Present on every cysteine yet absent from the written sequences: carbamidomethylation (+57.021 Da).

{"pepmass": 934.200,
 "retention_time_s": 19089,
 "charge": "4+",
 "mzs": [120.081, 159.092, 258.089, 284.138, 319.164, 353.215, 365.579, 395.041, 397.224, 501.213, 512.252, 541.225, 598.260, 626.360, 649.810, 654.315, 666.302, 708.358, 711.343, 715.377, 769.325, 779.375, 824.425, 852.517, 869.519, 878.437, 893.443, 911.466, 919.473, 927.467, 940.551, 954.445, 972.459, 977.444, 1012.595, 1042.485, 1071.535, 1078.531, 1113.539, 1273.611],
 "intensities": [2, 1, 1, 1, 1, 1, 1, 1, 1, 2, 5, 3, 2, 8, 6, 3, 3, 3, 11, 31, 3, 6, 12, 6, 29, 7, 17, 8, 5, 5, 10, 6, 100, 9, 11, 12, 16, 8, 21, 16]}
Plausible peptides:
  HSEPFLLSMANAGPNTNGSQFFITTVPCPWLDGK | fairly confident
Molecular formula: C168H249N43O50S2
Calculated mass: 3732.7705 Da
Explained intensity: 69%
Backbone bonds with an ion: 12 of 33
Protein: peptidylprolyl isomerase (BN1205_043590, B9Q019)
Organism: Toxoplasma gondii
Precursor neutral mass: 3732.771 Da
Residues whose order the peaks leave open: H1-F5, N11-A12, G13-I23, P27-C28, P29-L31, D32-K34
Fragment ions: 120.081 is imm F | 159.092 is imm W | 258.089 is internal PC | 284.138 is internal PW | 319.164 is y3 | 397.224 is internal PWL | 512.252 is internal PWLD | 541.225 is internal PCPW | 598.260 is b5 | 649.810 is b12^2+ | 711.343 is b6 | 715.377 is y6 | 824.425 is b7 | 893.443 is b8-18 | 911.466 is b8 | 954.445 is y8-18 | 972.459 is y8 | 1042.485 is b9 | 1071.535 is y9 | 1113.539 is b10 | 1273.611 is y11

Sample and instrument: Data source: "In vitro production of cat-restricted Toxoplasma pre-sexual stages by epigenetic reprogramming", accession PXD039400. The study covers Homo sapiens and Toxoplasma gondii RH. Conditions of this sample: strain: RH AP2XII-1 mAID / AP2XI-2 mAID; material: infected human foreskin fibroblast cells; genotype: AP2XII-1 and AP2XI-2 conditional double knockdown (auxin-inducible degron); treatment: indole-3-acetic acid (AP2 depletion); time: 48 h; medium: DMEM with 10% fetal bovine serum. Protease used: trypsin. The peptides were measured on Q Exactive HF.